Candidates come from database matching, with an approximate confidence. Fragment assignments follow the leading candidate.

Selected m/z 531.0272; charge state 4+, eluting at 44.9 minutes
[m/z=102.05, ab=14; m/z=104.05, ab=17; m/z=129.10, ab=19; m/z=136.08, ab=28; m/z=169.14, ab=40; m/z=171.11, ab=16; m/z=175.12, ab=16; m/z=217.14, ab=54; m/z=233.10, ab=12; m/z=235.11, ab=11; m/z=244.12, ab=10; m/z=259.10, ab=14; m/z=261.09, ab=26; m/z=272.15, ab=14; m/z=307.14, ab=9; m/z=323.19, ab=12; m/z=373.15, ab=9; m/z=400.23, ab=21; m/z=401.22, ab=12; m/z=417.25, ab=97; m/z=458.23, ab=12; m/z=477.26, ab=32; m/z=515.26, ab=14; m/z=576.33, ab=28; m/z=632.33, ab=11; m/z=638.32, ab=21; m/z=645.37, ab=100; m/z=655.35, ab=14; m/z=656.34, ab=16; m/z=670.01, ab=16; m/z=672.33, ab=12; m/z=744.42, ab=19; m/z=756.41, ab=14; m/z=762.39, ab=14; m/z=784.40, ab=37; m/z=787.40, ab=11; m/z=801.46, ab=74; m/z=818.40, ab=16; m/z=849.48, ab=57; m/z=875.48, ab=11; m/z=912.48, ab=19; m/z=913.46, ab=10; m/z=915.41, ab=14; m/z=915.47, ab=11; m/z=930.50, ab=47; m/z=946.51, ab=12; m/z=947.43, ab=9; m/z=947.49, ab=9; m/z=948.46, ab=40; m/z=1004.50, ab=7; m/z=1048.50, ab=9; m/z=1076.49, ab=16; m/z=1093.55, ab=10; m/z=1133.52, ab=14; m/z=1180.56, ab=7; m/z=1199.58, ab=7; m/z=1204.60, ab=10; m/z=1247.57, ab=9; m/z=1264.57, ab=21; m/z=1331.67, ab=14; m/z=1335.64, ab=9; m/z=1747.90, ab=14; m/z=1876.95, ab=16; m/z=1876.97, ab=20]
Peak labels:
y1 +R	175.12
y3 +KN	417.25
y5 +ID	645.37
y5^2	323.19
y6 +V	744.42
y7 +G	801.46
y8 +E	930.50
y9 +Y	1093.55
y14	1747.90
y15 +E	1876.95
y16^2 +M	1004.50
y16^3	670.01
y3-NH3	400.23
y4-NH3	515.26
y8-H2O	912.48
y8-NH3	913.46
y10-NH3	1204.60
y11-H2O	1331.67
a2	217.14
int. ME-CO	233.10
int. ME	261.09
immonium E	102.05
immonium M	104.05
immonium Y	136.08
Best hit: IMEEIRQQYEGVIDKNR
Confidence in the match: firm, 99%
Could also be: none
Mass error: +5.3 ppm | Cleavages seen: 10 of 16 | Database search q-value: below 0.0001

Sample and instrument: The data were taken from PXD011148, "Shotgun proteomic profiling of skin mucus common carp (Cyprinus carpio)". The material is from Cyprinus carpio. Experimental condition: material: skin mucus; treatment: Ichthyophthirius multifiliis exposure by cohabitation; time: 1 day post-exposure; group: exposed 1 day. Digested with trypsin. Which instrument? TripleTOF 5600.